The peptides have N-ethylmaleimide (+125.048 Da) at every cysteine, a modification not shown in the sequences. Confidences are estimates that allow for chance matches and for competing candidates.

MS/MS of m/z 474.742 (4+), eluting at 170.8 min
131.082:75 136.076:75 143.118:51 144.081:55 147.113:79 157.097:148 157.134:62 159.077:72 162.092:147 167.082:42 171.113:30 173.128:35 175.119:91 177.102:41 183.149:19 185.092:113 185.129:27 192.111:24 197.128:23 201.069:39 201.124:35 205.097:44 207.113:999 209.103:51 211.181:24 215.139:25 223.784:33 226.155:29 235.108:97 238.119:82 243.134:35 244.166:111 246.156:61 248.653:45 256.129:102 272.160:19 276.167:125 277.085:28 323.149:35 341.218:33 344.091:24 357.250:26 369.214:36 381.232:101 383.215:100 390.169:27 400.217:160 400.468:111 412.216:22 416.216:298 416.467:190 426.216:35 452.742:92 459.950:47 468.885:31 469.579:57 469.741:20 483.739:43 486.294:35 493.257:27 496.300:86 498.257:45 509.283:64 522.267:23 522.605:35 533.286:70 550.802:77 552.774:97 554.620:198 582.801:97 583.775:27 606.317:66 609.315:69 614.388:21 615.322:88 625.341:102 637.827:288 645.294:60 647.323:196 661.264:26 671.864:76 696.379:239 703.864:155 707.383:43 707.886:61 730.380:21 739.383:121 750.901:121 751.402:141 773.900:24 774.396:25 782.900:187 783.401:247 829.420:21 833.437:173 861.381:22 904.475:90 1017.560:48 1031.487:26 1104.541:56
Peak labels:
- internal-SA-28, 131.082
- internal-PS-28, 157.097
- internal-AL-28, 157.134
- internal-SA, 159.077
- internal-PS-18, 167.082
- y1, 175.119
- internal-PS, 185.092
- internal-AL, 185.129
- y3^2, 192.111
- a2, 207.113
- internal-AH, 209.103
- internal-LE-28, 215.139
- b2, 235.108
- internal-PSA-18, 238.119
- internal-LE, 243.134
- y2, 246.156
- y4^2, 248.653
- internal-PSA, 256.129
- internal-SAL, 272.160
- internal-EM(+15.99), 277.085
- internal-PSAL, 369.214
- y3, 383.215
- internal-LEM(+15.99), 390.169
- y15^4, 416.216
- y15^4 M+1, 416.467
- y8^2, 452.742
- y12^3, 469.579
- y13^3, 493.257
- y4, 496.300
- internal-PSALE, 498.257
- y9^2, 509.283
- y14^3, 522.267
- y14^3 M+1, 522.605
- y10-64^2, 550.802
- y15^3, 554.620
- y10^2, 582.801
- y11-64^2, 615.322
- y5, 625.341
- internal-PSALEM(+15.99), 645.294
- y11^2, 647.323
- y12-64^2, 671.864
- y6, 696.379
- y12^2, 703.864
- y13-64^2, 707.383
- y13-64^2 M+1, 707.886
- y13-18^2, 730.380
- y13^2, 739.383
- y14-64^2, 750.901
- y14-64^2 M+1, 751.402
- y14-18^2, 773.900
- y14-18^2 M+1, 774.396
- y14^2, 782.900
- y14^2 M+1, 783.401
- y7, 833.437
- b8-18, 861.381
- y8, 904.475
- y9, 1017.560
Match: SFPSALEM(+15.99)LAHAEIHAR
Reliability: confident, 99%
Competing matches: nothing close
Modifications: oxidation on M8
Molecular formula: C83H130N24O25S
Monoisotopic mass: 1894.9360 Da
Cleavages seen: 15 of 16
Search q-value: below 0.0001
Neutral mass: 1894.939 Da
Stretches of unproven order: S1-F2

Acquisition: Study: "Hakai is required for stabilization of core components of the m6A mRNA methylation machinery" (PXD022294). The sample is from Drosophila melanogaster. Conditions of this sample: strain: S2R+; material: cells; genotype: control knockdown (lacZ dsRNA). Protease used: trypsin. Spectra from Q Exactive Plus, fragmentation method HCD.